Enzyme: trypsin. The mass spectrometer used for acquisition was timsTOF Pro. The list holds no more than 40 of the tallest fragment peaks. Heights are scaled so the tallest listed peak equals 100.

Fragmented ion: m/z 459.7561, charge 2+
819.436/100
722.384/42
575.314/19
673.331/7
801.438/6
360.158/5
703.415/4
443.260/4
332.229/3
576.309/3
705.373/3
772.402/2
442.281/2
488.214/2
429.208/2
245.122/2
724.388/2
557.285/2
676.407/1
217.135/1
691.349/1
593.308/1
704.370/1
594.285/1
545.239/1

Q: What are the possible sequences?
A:
  VPFDQGKK - very high, 99%

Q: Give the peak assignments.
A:
| m/z | ion |
|---|---|
| 332.229 | y3+ |
| 575.314 | y5+ |
| 722.384 | y6+ |
| 819.436 | y7+ |
| 772.402 | b7+ |
| 443.260 | y4-NH3+ |
| 704.370 | y6-H2O+ |
| 360.158 | int(PFD) |
| 429.208 | int(DQGK) |
| 488.214 | int(PFDQ) |
| 545.239 | int(PFDQG) |
| 673.331 | int(PFDQGK) |

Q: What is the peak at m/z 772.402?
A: The peak at m/z 772.402 comes from b7+, that is, the first 7 residues (VPFDQGK), charge 1+.

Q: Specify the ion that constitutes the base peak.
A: m/z: 819.436 | Ion: y7+ | Description: the last 7 residues (PFDQGKK), charge 1+

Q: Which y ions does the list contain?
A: y3, y5, y6 and y7.